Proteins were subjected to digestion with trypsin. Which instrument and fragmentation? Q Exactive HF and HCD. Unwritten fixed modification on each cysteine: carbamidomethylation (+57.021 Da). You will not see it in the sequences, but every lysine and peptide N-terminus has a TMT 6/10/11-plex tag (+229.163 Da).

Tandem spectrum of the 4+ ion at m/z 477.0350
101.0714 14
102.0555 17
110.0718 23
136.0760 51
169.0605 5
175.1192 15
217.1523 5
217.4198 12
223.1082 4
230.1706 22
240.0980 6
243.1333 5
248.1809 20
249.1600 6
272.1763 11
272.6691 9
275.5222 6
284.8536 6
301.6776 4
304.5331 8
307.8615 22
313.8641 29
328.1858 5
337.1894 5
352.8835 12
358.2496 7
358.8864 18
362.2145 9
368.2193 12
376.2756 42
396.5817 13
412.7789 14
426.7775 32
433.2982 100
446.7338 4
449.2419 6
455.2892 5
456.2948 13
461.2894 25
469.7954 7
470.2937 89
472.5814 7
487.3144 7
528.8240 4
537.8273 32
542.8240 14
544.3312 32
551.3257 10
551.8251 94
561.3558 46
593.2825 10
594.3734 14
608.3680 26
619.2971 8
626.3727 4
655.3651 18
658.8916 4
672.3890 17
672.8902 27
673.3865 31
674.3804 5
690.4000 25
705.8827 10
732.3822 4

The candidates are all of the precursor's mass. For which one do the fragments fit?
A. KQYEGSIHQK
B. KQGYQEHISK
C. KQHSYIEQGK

KQHSYIEQGK, labeled C. Ion types: b and y; matched: 2 for A, 2 for B and 14 for C.

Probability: 99%
Explained peaks:
mz,ion
101.0714,imm Q
102.0555,imm E
110.0718,imm H
136.0760,imm Y
217.1523,y_2^2+
230.1706,cleaved tag
243.1333,internal IE
272.6691,y_3-NH3^2+
284.8536,b_3^3+
313.8641,b_4^3+
337.1894,y_4-NH3^2+
358.2496,b_2^2+
368.2193,b_5^3+
376.2756,y_1
426.7775,b_3^2+
433.2982,y_2
461.2894,b_4-H2O^2+
470.2937,b_4^2+
542.8240,b_5-H2O^2+
544.3312,y_3-NH3
551.8251,b_5^2+
561.3558,y_3
608.3680,b_6^2+
672.3890,y_4-H2O
672.8902,b_7^2+
673.3865,b_7^2+ iso1
690.4000,y_4